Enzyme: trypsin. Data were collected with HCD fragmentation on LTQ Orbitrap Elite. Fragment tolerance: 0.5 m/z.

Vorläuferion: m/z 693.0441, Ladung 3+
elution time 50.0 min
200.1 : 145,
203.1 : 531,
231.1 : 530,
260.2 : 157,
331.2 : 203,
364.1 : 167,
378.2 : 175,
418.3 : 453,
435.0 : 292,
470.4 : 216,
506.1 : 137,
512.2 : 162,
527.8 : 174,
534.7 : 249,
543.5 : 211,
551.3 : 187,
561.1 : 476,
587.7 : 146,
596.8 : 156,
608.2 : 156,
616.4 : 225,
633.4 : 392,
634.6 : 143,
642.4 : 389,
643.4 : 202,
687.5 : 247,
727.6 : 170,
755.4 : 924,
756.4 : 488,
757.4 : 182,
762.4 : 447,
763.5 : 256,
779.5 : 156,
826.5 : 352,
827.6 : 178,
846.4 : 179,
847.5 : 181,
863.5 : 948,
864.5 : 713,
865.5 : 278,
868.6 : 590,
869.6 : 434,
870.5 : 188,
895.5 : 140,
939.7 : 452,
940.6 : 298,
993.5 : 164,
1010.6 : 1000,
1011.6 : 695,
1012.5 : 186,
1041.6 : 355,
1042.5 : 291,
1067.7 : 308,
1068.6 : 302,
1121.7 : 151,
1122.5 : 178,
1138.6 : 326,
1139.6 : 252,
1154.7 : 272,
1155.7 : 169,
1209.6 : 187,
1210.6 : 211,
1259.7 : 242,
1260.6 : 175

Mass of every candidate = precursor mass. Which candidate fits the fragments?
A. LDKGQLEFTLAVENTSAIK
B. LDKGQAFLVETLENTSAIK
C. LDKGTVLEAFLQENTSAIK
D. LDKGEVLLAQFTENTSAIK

D
Matching b and y ions: 6 for A, 7 for B, 8 for C and 22 for D.

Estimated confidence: 99%
Interpreted peaks: y9 = 1010.6, y8 = 863.5, b7 = 755.4, y9 M+1 = 1011.6, b8 = 868.6, b7 M+1 = 756.4, y4 = 418.3, b9 = 939.7, y7 = 762.4, y6 = 633.4, b6 = 642.4, y10 = 1138.6, b10 = 1067.7, b9 M+1 = 940.6, b8++ = 435.0, y7 M+1 = 763.5, y10 M+1 = 1139.6, b10++ = 534.7, parent-H2O+++ = 687.5, y6-NH3 = 616.4, b9++ = 470.4, y3 = 331.2, b6 M+1 = 643.4, y11 = 1209.6, y8-NH3 = 846.4, b7++ = 378.2, y9-NH3 = 993.5, y2 = 260.2, b11++ = 608.2, y6 M+1 = 634.6, y9++ = 506.1